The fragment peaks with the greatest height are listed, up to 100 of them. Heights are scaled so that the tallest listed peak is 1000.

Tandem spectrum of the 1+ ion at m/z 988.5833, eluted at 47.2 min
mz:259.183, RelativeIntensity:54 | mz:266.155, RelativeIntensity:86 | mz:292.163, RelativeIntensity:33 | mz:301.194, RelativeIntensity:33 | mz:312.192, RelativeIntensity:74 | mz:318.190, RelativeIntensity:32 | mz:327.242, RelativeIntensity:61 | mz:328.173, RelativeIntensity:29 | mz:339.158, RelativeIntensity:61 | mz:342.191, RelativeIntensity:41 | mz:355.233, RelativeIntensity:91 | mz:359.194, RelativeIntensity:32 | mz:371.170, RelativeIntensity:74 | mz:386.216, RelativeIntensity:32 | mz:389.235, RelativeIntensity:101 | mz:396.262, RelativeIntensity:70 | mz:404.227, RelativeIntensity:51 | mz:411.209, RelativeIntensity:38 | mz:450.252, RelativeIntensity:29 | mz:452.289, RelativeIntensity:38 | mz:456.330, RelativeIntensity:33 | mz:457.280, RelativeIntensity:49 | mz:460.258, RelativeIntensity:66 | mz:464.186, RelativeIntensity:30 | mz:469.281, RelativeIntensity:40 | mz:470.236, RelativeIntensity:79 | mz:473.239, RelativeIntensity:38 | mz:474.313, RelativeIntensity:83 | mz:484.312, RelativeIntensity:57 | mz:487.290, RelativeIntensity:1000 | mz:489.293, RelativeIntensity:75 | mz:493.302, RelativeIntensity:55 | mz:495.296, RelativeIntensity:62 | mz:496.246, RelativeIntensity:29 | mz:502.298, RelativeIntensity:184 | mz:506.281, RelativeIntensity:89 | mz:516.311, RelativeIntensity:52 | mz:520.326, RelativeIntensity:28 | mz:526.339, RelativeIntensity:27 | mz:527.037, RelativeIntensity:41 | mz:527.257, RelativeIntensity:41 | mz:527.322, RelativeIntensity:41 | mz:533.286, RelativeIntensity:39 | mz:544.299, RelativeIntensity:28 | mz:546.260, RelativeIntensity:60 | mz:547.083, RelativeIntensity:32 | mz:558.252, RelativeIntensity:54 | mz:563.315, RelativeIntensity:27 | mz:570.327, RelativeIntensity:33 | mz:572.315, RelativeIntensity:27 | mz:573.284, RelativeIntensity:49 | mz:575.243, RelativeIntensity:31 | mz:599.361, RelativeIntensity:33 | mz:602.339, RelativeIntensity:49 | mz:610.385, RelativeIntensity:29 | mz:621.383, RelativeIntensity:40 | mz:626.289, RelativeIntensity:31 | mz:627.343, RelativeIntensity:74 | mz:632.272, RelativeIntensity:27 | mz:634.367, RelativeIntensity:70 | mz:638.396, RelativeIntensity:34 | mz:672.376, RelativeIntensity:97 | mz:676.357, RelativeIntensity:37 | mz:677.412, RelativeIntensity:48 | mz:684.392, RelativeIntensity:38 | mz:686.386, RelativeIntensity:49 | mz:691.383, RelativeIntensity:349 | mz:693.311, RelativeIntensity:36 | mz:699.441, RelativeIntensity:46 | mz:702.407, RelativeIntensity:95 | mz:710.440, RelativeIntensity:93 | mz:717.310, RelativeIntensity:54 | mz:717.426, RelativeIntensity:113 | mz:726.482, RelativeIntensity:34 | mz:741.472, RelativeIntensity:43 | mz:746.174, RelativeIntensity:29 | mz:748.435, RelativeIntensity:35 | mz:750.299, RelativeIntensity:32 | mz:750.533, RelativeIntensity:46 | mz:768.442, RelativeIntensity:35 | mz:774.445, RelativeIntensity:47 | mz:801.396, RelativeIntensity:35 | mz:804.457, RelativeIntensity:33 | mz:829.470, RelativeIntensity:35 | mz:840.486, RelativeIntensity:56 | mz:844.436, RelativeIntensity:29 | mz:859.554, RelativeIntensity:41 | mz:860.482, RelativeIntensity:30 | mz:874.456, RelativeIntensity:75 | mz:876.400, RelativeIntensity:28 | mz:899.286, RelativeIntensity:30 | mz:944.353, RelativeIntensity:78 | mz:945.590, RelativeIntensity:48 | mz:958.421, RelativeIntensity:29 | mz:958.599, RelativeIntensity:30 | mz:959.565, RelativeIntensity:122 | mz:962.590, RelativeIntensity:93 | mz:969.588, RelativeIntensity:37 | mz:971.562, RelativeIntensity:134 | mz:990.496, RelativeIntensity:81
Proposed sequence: ALIGFPSVGK
Confidence: 0.99
Mods: none
Monoisotopic mass: 987.5753 Da
Matched intensity: 33%
Bonds covered: 6 of 9
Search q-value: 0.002
Taxon: Homo sapiens
Order taken from the database: A1-L2, V8-K10
Fragment annotation: {"a4": 327.242, "b4": 355.233, "y5-H2O": 469.281, "a5": 474.313, "y5": 487.290, "b5": 502.298, "b6": 599.361, "y6": 634.367, "b7": 686.386, "y7": 691.383, "y8": 804.457, "parent-NH3": 971.562}

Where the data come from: The sample originates from Homo sapiens. The study asks how interferon-alpha changes the HLA class I peptide repertoire presented by pancreatic beta cells, relevant to type 1 diabetes. This dataset holds the validation arm: HLA-I-bound peptides eluted from untreated primary human islet preparations from two non-diabetic donors, each injected twice. Sample conditions: material: pancreatic islets; clinical group: non-diabetic donor; treatment: none (untreated); extract: HLA class I-bound peptides (W6/32 immunoprecipitation). Enzyme field: none; sample not digested. The measurements were made on timsTOF SCP.